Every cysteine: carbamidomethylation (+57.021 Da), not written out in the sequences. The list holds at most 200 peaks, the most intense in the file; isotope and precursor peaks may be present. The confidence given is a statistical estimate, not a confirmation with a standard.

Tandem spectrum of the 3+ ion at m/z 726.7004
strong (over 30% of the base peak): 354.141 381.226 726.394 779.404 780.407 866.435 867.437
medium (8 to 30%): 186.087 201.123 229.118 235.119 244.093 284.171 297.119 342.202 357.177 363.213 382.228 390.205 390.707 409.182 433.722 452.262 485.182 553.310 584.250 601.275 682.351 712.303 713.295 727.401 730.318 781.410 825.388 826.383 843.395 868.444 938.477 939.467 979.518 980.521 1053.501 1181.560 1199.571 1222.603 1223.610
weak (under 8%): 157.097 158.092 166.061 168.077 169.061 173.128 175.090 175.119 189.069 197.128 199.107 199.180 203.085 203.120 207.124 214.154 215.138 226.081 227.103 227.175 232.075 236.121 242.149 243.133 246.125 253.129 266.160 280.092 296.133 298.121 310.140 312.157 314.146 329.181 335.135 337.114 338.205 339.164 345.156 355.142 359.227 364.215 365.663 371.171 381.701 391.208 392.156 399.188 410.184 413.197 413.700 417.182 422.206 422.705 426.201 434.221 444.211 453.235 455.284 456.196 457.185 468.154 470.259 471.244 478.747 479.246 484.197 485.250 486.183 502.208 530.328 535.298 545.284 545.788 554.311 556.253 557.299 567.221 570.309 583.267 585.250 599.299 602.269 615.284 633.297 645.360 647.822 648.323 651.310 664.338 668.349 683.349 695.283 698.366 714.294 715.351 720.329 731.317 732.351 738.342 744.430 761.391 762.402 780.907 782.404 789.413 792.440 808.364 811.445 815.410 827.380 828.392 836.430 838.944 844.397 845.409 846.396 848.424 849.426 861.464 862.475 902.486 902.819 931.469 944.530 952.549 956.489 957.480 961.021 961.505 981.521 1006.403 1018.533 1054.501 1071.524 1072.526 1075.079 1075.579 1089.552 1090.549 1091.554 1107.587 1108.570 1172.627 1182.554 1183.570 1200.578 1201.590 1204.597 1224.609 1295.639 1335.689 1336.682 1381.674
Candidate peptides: {"QGQGMVELLDQLSPETAPHK": "99%"}
Chemical formula: C93H152N26O32S
Mass error: +0.3 ppm
Explained intensity: 76%
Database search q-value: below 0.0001
Residues the ladder does not order: Q1-G2, H19-K20
Assignments:
779.404  y7
866.435  y8
381.226  y3
354.141  b4-NH3
780.407  y7 iso1
867.437  y8 iso1
390.205  y7++
979.518  y9
485.182  b5-NH3
244.093  DQ internal
730.318  b7
843.395  b8
235.119  PH internal
297.119  b3-NH3
553.310  y5
1222.603  y11
825.388  b8-H2O
229.118  VE internal
712.303  b7-H2O
584.250  b6-NH3
342.202  VEL internal
357.177  LDQ internal
713.295  b7-NH3
682.351  y6
363.213  y3-H2O
433.722  y8++
781.410  y7 iso2
1223.610  y11 iso1
390.707  y7++ iso1
1181.560  b11-H2O
980.521  y9 iso1
382.228  y3 iso1
938.477  b9-H2O
186.087  b2
452.262  y4
1053.501  b10-H2O
868.444  y8 iso2
939.467  b9-NH3
1199.571  b11
284.171  y2
601.275  b6
201.123  LS internal
1090.549  y10-NH3
956.489  b9
314.146  b3
470.259  LLDQ internal
583.267  b6-H2O
355.142  b4-NH3 iso1
1107.587  y10
731.317  b7 iso1
1182.554  b11-H2O iso1
844.397  b8 iso1
1335.689  y12
554.311  y5 iso1
502.208  b5
848.424  y8-H2O
761.391  y7-H2O
471.244  ELLD internal
1054.501  b10-H2O iso1
1200.578  b11 iso1
434.221  y8++ iso1
227.175  LL internal
243.133  EL internal
585.250  b6-NH3 iso1
227.103  PE internal
169.061  b2-NH3
484.197  b5-H2O
633.297  PETAPH internal
683.349  y6 iso1
486.183  b5-NH3 iso1
981.521  y9 iso2
1091.554  y10-NH3 iso1
199.180  LL-CO internal
168.077  b2-H2O
173.128  LS-CO internal
199.107  PE-CO internal
444.211  DQLS internal
849.426  y8-H2O iso1
266.160  y2-H2O
714.294  b7-NH3 iso1
455.284  VELL internal
242.149  QL internal
296.133  b3-H2O
961.505  y9-H2O
391.208  y7++ iso2
1224.609  y11 iso2
399.188  PETA internal
545.284  y10-H2O++
189.069  GM internal
1336.682  y12 iso1
664.338  y6-H2O
1089.552  parent++
158.092  a2
215.138  EL-CO internal
236.121  PH internal iso1
838.944  y15++
1295.639  b12-NH3
329.181  QLS internal
214.154  QL-CO internal
1204.597  y11-H2O
535.298  y5-H2O
789.413  y14++
815.410  a8
1381.674  b13-H2O
417.182  GMVE internal
1201.590  b11 iso2
668.349  y12++
207.124  PH-CO internal
298.121  b3-NH3 iso1
364.215  y3-H2O iso1
371.171  b4

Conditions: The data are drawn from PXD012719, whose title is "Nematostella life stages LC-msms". Biological source: Nematostella vectensis. The proteins were cleaved with trypsin. The fragmentation method was HCD, and the measurements were made on Q Exactive.